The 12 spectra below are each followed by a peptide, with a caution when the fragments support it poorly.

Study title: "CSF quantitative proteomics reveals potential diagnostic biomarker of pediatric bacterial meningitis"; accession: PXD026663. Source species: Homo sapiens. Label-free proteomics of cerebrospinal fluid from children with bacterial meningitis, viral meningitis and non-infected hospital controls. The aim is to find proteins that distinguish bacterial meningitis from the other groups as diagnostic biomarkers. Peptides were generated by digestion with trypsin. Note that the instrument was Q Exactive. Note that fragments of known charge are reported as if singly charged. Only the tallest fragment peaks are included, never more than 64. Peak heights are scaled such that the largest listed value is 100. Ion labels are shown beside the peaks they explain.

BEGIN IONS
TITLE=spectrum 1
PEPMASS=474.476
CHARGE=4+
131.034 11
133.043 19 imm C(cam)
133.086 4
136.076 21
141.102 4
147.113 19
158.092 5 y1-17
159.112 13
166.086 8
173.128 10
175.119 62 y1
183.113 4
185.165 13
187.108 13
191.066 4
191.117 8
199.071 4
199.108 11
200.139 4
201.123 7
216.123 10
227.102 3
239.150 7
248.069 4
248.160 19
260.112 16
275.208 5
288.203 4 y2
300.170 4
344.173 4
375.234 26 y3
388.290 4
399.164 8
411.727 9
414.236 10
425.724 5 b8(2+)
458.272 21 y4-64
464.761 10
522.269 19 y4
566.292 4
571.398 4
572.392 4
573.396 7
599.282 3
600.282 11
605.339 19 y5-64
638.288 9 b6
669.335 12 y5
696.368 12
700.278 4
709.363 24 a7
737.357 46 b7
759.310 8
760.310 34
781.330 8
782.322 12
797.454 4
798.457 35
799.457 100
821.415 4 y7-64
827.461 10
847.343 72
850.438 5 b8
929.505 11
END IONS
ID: HKEDAGVIC[+57.0215]SEFM[+15.9949]SLR (prob. 99%)
Bond coverage: 8 of 15
Species: Homo sapiens
Observed mass: 1893.875 Da

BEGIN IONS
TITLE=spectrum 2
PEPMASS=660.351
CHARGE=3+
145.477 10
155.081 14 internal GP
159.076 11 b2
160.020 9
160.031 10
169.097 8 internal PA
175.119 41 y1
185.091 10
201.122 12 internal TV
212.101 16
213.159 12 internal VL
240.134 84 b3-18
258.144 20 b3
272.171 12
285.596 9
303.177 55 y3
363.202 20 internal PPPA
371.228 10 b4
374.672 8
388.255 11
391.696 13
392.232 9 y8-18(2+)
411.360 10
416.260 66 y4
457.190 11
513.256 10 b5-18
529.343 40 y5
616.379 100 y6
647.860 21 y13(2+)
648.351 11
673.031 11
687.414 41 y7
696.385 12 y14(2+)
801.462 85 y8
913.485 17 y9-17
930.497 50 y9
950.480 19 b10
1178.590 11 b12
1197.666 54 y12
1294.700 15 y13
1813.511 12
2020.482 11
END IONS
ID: GTVLC[+57.0215]GPPPAVENASLIGAR (prob. 99%)
Bond coverage: 15 of 19
Species: Homo sapiens
Observed mass: 1978.031 Da

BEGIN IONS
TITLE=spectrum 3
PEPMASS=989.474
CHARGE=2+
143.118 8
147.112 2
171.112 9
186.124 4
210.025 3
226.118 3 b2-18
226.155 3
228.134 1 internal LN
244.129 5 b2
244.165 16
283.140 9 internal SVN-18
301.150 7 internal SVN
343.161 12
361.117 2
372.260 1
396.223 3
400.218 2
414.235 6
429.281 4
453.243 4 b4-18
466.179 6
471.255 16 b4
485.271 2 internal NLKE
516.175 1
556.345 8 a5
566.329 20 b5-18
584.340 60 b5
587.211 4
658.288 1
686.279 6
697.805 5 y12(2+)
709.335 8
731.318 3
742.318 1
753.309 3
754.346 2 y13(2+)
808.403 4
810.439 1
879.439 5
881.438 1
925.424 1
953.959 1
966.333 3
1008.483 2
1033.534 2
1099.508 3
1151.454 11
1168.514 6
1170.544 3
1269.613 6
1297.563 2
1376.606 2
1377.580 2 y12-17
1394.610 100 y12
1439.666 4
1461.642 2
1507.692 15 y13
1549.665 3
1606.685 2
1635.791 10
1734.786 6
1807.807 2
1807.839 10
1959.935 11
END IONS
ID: DKLNLKESDDSVNTEDR (prob. 60%)
Observed mass: 1976.933 Da

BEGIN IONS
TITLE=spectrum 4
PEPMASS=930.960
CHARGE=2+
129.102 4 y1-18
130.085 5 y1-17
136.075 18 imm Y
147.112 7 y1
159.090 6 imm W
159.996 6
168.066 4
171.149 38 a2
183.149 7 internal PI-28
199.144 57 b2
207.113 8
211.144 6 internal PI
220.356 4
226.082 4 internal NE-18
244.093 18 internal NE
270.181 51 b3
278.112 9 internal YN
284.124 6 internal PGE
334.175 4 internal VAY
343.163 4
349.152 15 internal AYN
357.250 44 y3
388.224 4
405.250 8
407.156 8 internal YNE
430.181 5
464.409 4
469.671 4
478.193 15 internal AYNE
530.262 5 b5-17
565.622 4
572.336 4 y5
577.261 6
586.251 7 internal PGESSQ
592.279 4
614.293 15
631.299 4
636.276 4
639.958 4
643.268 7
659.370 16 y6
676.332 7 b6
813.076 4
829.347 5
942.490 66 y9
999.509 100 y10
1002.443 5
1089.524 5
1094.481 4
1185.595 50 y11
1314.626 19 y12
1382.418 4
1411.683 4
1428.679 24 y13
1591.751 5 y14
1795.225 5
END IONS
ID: VVAYNEWGPGESSQPIK (prob. 99%)
Bond coverage: 11 of 16
Species: Homo sapiens
Observed mass: 1859.905 Da

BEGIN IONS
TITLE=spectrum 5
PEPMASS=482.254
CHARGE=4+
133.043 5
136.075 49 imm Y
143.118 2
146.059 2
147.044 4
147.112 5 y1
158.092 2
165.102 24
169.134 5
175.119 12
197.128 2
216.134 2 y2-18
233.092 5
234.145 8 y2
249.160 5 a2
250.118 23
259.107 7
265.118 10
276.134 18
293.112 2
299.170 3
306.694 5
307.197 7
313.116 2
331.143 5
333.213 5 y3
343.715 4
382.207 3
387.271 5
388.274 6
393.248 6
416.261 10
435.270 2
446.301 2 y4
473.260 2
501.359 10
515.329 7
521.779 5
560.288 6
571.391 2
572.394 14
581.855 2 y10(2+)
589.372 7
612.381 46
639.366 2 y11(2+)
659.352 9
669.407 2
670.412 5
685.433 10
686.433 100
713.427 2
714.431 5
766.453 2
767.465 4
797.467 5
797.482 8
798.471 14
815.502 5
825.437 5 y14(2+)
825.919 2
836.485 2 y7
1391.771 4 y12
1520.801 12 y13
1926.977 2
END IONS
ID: IYEENDRAVFDKIVSK (prob. 99%)
Bond coverage: 10 of 15
Species: Homo sapiens
Observed mass: 1924.987 Da

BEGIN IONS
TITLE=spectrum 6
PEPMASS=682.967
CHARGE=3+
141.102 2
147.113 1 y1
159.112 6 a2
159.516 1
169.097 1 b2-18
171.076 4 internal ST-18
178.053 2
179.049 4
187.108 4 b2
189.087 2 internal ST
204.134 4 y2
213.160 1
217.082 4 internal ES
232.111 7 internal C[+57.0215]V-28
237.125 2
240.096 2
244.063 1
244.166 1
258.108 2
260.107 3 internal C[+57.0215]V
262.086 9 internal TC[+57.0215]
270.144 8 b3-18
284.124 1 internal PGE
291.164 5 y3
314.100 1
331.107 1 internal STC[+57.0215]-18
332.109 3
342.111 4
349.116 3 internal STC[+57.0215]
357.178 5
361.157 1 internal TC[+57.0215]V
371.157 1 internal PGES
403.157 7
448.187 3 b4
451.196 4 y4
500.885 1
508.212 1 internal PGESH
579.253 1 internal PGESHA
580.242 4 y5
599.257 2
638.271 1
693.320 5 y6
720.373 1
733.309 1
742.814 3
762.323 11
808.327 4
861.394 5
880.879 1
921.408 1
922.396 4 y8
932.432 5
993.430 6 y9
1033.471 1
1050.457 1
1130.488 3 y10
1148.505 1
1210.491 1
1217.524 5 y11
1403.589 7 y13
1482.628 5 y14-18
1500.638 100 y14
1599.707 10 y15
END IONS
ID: VSTC[+57.0215]VPGESHANDLEC[+57.0215]SGK (prob. 99%)
Bond coverage: 14 of 18
Species: Homo sapiens
Observed mass: 2045.879 Da

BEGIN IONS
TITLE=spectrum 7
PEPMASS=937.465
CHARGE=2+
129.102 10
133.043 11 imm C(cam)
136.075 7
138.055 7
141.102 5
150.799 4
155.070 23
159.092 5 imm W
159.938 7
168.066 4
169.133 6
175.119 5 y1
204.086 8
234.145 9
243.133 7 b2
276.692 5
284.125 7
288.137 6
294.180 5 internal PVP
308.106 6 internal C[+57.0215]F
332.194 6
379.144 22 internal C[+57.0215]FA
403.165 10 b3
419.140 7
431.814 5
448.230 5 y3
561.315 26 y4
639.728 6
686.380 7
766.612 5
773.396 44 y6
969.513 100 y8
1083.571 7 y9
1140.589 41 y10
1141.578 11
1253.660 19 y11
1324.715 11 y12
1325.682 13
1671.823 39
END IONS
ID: LEC[+57.0215]FALGNPVPDISWR (prob. 99%)
Bond coverage: 11 of 15
Species: Homo sapiens
Observed mass: 1872.915 Da

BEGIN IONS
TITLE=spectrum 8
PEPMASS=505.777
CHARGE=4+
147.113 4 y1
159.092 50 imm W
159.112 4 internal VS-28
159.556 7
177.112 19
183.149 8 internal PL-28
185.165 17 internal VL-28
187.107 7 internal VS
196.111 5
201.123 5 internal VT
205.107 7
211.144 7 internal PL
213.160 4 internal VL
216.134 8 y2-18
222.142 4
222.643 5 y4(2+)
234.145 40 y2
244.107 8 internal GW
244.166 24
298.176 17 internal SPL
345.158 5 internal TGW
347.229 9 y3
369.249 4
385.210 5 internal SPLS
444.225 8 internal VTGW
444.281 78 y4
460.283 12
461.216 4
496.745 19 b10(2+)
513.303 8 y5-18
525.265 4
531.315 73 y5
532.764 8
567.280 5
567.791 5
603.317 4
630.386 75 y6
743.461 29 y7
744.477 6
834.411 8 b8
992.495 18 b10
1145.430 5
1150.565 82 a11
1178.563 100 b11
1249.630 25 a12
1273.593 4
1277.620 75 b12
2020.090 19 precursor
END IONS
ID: GGPEKHEVTGWVLVSPLSK (prob. 99%)
Bond coverage: 10 of 18
Species: Homo sapiens
Observed mass: 2019.079 Da

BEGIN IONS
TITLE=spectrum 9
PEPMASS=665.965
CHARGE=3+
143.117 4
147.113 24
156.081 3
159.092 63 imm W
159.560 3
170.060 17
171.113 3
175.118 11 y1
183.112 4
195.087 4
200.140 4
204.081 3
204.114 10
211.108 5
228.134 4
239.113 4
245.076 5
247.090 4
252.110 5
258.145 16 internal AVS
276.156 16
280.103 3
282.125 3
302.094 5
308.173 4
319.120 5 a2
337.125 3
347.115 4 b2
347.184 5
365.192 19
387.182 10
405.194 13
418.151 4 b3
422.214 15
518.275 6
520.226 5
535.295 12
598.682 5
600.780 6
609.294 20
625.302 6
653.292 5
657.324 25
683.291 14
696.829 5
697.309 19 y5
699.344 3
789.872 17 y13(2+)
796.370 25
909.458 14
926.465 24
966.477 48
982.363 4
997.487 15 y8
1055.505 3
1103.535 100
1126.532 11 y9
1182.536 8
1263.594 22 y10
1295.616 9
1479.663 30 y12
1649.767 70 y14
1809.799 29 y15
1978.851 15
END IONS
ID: WC[+57.0215]AVSEHEATKC[+57.0215]QSFR (prob. 99%)
Bond coverage: 9 of 15
Species: Homo sapiens
Observed mass: 1994.873 Da

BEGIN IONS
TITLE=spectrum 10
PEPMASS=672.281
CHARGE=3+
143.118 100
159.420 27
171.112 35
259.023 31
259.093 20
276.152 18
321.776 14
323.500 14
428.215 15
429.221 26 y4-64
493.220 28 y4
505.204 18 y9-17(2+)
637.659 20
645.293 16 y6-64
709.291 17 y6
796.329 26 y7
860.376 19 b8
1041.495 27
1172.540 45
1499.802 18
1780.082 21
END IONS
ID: KAENSSNEEETSSEGNM[+15.9949]R (prob. 60%)
Observed mass: 2013.821 Da

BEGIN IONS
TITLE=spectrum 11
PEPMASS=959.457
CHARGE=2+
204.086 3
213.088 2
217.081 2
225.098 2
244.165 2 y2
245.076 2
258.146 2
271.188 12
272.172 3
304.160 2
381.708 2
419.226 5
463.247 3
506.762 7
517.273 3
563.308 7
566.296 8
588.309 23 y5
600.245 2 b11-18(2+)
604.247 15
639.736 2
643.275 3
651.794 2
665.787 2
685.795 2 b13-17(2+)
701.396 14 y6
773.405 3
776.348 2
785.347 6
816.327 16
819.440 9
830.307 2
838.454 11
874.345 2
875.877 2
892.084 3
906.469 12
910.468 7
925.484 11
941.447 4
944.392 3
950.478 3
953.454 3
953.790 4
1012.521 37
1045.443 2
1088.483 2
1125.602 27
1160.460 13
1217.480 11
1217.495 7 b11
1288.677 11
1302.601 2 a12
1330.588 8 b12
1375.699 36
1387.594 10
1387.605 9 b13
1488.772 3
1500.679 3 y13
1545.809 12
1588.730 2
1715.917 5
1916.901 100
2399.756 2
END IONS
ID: RSSSMSYVDGFIGTWPK (prob. 90%)
Bond coverage: 5 of 16
Species: Homo sapiens
Observed mass: 1916.899 Da

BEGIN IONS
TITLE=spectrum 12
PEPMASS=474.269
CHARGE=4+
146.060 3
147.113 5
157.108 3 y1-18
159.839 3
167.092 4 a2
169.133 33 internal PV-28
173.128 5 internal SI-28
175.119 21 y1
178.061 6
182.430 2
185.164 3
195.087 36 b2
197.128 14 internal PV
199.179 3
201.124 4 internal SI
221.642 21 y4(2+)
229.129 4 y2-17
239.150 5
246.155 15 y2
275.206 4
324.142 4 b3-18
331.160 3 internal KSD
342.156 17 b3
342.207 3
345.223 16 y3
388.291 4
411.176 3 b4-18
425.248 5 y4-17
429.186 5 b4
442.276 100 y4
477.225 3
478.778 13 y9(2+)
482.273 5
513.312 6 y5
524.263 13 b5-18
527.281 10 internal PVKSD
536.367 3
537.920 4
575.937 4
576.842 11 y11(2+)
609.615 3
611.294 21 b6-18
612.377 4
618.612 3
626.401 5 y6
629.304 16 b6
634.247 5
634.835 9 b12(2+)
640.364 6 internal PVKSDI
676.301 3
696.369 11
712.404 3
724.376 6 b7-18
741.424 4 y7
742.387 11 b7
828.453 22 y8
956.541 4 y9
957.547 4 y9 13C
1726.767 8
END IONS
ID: GHFSISIPVKSDIAPVAR (prob. 99%)
Bond coverage: 14 of 17
Species: Homo sapiens
Observed mass: 1893.047 Da